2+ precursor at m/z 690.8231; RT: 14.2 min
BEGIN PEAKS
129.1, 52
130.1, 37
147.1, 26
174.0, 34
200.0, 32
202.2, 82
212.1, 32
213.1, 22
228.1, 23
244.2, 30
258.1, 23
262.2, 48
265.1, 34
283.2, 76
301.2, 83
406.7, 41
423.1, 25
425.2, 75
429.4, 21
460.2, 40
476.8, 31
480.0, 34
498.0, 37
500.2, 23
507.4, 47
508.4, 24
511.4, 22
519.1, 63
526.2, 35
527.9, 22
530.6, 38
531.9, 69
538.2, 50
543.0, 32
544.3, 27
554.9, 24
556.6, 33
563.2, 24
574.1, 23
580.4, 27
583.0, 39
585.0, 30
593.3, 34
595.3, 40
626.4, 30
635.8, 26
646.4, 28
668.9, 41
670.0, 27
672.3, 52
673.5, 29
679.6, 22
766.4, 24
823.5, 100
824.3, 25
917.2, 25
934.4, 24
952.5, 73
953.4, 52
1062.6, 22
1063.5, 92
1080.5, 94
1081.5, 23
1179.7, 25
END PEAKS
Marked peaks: y1 (147.1), y2 (262.2), y3 (425.2), y4 (538.2), y5 (595.3), y7 (766.4), y8 (823.5), y9 (952.5), y9^2 (476.8), y10 (1080.5), y11 (1179.7), b2 (202.2), b3 (301.2), b4 (429.4), b7 (672.3), y1-H2O (129.1), y2-H2O (244.2), y9-H2O (934.4), y10-H2O (1062.6), b3-H2O (283.2), a2 (174.0), y8+i (824.3), y9+i (953.4), y10+i (1081.5)
Suggested sequence: NSVQEGGNGIYDK
Certainty: confident, 99%
Next best: none
Modified residues: none; Formula: C57H89N17O23; From protein: 4-O-beta-D-mannosyl-D-glucose phosphorylase (Ccel_3003, B8I8W5); Location: 22-34; Residues the ladder does not order: N1-S2

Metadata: The sample: organism: Ruminiclostridium cellulolyticum + Desulfovibrio vulgaris + Methanospirillum hungatei + Methanosaeta concilii; strain: H10 + Hildenborough + JF-1 + GP6; material: cells (quad-culture cell pellet); medium: modified VM medium with 10 g/L cellulose. Proteins were digested with trypsin. The fragmentation method was HCD, and the measurements were made on LTQ Orbitrap Elite. Fragment m/z values are accurate only to about 0.5.